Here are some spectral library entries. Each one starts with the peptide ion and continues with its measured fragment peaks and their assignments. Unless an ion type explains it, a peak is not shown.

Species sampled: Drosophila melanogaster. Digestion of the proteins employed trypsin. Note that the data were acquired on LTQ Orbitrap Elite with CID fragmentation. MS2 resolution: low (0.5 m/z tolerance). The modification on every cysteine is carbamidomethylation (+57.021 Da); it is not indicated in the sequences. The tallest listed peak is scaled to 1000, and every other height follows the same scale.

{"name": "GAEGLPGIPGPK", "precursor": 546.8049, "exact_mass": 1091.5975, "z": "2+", "masses": [258.1, 315.3, 333.4, 398.4, 400.3, 410.4, 428.3, 568.4, 665.5, 695.5, 835.6], "heights": [21, 21, 44, 73, 96, 66, 159, 23, 1000, 52, 59], "label": ["b3", "b4", "y7^2+", "y4", "a5", "b5-18", "b5", "y6", "y7", "b8", "y9"]}
P(correct): 0.99

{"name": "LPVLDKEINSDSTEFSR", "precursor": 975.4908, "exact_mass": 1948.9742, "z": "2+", "masses": [292.3, 538.5, 666.5, 707.2, 726.5, 727.6, 777.7, 795.7, 821.2, 841.6, 908.8, 919.3, 928.6, 929.6, 1025.6, 1042.6, 1043.6, 1155.6, 1156.7, 1224.8, 1225.7, 1284.7, 1285.8, 1412.8, 1413.8, 1527.9, 1528.8, 1641.0, 1642.0], "heights": [109, 162, 173, 239, 873, 245, 279, 344, 312, 159, 299, 567, 365, 118, 161, 1000, 263, 804, 430, 199, 138, 820, 313, 289, 296, 286, 209, 140, 161], "label": ["b3-18", "y4 or b5", "b6", "y12^2+ or b13^2+", "y6", "y6 isotope", "b7-18", "b7", "y14^2+", "y7", "b8", "y16^2+", "y8", "y8 isotope", "y9-17", "y9", "y9 isotope", "y10", "y10 isotope", "b11", "b11 isotope", "y11", "y11 isotope", "y12", "y12 isotope", "y13", "y13 isotope", "y14", "y14 isotope"]}
P(correct): 0.99